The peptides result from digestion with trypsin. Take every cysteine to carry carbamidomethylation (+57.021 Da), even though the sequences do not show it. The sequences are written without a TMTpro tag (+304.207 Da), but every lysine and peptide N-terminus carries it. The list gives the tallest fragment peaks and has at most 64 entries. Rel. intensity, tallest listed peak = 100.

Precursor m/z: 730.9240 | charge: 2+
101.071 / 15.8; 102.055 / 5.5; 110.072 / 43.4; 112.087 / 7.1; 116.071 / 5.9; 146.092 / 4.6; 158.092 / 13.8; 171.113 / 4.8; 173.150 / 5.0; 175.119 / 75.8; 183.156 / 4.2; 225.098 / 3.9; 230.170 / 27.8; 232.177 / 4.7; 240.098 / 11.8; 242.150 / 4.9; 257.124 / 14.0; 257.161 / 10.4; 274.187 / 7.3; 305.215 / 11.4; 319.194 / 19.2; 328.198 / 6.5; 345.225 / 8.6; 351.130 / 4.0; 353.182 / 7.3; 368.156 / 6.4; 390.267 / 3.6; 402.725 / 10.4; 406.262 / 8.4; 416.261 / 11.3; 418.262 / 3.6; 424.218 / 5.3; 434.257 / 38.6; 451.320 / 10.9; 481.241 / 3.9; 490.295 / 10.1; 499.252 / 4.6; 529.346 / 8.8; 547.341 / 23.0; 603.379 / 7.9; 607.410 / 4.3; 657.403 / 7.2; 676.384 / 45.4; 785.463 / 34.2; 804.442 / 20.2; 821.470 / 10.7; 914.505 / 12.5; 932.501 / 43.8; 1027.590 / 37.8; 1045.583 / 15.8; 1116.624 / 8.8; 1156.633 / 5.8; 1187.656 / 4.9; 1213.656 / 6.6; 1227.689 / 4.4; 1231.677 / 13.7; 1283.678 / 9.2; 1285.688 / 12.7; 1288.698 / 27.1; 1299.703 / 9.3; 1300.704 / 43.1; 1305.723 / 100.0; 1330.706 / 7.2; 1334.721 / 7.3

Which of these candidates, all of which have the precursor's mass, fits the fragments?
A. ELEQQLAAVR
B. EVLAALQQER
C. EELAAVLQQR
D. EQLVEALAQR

ELEQQLAAVR, option A.

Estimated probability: 99%
Matched peaks: 175.119 is y_1, 274.187 is y_2, 345.225 is y_3, 416.261 is y_4, 529.346 is y_5, 657.403 is y_6, 785.463 is y_7, 914.505 is y_8, 1027.590 is y_9, 434.257 is b_1, 547.341 is b_2, 676.384 is b_3, 804.442 is b_4, 932.501 is b_5, 1045.583 is b_6, 1116.624 is b_7, 1187.656 is b_8, 158.092 is y_1-NH3, 257.161 is y_2-NH3, 328.198 is y_3-NH3, 406.262 is a_1, 171.113 is AV internal, 242.150 is QL internal, 257.124 is QQ internal, 499.252 is LEQQ internal, 101.071 is Q immonium, 102.055 is E immonium, 112.087 is R-NH3 immonium, 305.215 is intact tag